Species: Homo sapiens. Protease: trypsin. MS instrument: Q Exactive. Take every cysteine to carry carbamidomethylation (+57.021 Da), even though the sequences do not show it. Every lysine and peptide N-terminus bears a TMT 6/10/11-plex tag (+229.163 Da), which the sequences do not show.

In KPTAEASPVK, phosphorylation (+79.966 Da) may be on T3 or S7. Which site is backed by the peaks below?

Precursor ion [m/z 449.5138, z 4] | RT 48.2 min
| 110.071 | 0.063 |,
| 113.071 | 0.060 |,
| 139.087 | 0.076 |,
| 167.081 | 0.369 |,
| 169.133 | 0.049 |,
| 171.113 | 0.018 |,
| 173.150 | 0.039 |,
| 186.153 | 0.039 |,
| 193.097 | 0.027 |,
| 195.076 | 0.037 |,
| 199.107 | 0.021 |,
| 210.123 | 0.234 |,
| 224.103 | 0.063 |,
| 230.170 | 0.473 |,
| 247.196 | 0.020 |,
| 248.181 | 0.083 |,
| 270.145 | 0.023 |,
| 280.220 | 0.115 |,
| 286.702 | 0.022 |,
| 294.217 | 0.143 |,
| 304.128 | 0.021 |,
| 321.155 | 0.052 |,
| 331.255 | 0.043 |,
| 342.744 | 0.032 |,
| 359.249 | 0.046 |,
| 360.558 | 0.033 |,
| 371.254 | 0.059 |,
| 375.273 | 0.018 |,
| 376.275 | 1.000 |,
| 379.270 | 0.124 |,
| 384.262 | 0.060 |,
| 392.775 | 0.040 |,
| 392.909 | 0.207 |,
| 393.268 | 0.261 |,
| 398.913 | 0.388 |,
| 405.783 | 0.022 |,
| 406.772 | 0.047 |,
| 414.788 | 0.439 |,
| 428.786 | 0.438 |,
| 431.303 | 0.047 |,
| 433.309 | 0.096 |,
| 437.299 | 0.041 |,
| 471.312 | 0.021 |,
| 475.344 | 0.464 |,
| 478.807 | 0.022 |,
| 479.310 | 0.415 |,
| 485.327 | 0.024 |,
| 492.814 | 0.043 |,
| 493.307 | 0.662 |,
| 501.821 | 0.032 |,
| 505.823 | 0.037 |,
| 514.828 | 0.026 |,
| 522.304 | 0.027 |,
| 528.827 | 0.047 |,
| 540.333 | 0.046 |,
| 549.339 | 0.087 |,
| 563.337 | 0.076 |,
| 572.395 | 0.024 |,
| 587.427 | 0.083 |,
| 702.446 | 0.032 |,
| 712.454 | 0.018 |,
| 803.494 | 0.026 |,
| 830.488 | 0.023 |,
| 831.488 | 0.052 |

On the basis of b(3)^2 at 393.268, b(4)^2 at 428.786 and b(5)^2 at 493.307, the site that fits is S7, not T3. Result: site S7, KPTAEAS(ph)PVK.

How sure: very high
Annotated peaks:
m/z 376.275: y(1)
m/z 493.307: b(5)^2
m/z 230.170: intact tag
m/z 475.344: y(2)
m/z 428.786: b(4)^2
m/z 393.268: b(3)^2
m/z 294.217: b(1)^2
m/z 587.427: b(1)
m/z 563.337: b(7)-98^2
m/z 384.262: b(3)-18^2
m/z 528.827: b(6)^2
m/z 359.249: y(1)-17
m/z 342.744: b(2)^2
m/z 572.395: y(3)
m/z 270.145: internal-PTA
m/z 286.702: y(3)^2
m/z 199.107: internal-PT
m/z 171.113: internal-PT-28
m/z 712.454: y(5)-98